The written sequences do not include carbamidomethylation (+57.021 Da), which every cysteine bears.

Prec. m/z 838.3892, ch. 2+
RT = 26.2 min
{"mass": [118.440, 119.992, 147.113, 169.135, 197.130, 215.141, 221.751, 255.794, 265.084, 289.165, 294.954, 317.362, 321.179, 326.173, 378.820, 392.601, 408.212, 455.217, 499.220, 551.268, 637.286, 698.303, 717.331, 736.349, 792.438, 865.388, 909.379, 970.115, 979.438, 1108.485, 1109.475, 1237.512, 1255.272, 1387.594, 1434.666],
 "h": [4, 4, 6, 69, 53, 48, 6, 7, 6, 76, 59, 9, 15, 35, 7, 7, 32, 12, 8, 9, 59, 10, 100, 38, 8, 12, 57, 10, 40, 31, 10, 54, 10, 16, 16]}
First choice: EIPVEENEVNDSSSK
Assignment confidence: 0.99
Other candidates: nothing close
PTMs: none | Monoisotopic mass: 1674.7584 Da | Explained intensity: 65% | From protein: Protein Aster-B (GRAMD1B, Q3KR37) | Organism: Homo sapiens | Order not shown by the fragments: E1-I2, P3-V4, N10-D11
Annotated peaks: 147.113 = y1; 321.179 = y3; 408.212 = y4; 637.286 = y6; 736.349 = y7; 865.388 = y8; 979.438 = y9; 1108.485 = y10; 1237.512 = y11; 717.331 = y13++; 215.141 = a2; 169.135 = int(PV-CO); 197.130 = int(PV); 326.173 = int(PVE); 455.217 = int(PVEE); 698.303 = int(PVEENE)

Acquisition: Sample species: Homo sapiens. Fragmentation: HCD.